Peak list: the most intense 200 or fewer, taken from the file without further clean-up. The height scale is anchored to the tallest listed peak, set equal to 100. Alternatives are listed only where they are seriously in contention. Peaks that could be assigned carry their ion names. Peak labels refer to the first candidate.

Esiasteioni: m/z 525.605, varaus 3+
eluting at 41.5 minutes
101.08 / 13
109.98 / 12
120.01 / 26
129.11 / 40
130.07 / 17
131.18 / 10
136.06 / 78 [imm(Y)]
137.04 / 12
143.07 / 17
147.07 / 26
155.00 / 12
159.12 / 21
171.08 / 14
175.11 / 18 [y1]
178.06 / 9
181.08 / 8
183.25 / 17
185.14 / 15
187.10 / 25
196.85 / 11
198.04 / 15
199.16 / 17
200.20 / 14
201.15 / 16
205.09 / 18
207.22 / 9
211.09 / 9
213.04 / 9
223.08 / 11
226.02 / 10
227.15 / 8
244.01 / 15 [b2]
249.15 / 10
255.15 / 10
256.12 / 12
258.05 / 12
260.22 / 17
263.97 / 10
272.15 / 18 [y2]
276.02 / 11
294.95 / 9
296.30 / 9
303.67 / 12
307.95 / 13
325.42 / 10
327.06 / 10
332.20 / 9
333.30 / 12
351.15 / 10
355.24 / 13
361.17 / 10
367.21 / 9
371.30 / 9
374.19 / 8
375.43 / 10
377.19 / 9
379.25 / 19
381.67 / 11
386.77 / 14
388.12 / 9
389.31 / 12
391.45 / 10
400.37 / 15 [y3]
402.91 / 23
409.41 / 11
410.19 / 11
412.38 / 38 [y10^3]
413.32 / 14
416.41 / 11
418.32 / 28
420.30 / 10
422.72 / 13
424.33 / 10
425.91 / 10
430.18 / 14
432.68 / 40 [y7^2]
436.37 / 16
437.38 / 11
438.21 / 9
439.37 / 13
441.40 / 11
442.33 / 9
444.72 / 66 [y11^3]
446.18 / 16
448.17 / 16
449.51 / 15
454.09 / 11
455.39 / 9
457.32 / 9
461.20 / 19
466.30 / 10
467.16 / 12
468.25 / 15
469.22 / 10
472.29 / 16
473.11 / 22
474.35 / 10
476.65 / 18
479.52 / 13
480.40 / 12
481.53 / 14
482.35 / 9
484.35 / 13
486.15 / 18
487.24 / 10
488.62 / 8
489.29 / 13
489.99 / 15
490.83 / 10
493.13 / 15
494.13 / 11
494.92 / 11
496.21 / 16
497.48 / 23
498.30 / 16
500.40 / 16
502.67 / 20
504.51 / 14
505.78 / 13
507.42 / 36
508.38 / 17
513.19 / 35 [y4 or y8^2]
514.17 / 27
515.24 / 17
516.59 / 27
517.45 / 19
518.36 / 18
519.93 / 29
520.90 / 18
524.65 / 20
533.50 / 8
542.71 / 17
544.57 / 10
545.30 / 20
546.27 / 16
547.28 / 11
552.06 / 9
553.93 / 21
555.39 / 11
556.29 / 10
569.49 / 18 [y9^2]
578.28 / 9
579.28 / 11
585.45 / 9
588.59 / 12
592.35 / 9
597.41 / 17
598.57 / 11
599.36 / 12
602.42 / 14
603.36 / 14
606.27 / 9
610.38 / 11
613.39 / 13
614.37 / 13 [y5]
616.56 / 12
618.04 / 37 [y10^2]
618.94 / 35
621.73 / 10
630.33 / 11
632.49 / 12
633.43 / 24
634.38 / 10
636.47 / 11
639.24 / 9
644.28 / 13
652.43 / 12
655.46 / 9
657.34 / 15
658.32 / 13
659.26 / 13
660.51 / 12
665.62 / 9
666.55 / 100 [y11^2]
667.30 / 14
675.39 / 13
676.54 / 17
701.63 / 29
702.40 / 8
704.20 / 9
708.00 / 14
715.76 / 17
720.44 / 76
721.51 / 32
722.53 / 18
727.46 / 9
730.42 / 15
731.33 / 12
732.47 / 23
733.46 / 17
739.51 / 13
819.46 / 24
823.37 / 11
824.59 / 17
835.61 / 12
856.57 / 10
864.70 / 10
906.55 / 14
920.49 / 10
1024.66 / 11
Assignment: QDPPLC(cam)YSTLKPR
Confidence in the match: high, 99%
Runners-up: none
Formula: C69H111N19O21S
Theoretical neutral mass: 1573.7923 Da
Matched intensity: 15%
Taxon: Toxoplasma gondii
Residues the ladder does not order: Q1-D2, L5-C6, Y7-S8, T9-L10

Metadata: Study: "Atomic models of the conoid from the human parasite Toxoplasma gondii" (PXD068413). Species: Toxoplasma gondii. Protease for the digest: trypsin. Instrument = Orbitrap Eclipse. Expect fragment mass errors of up to 0.5 m/z.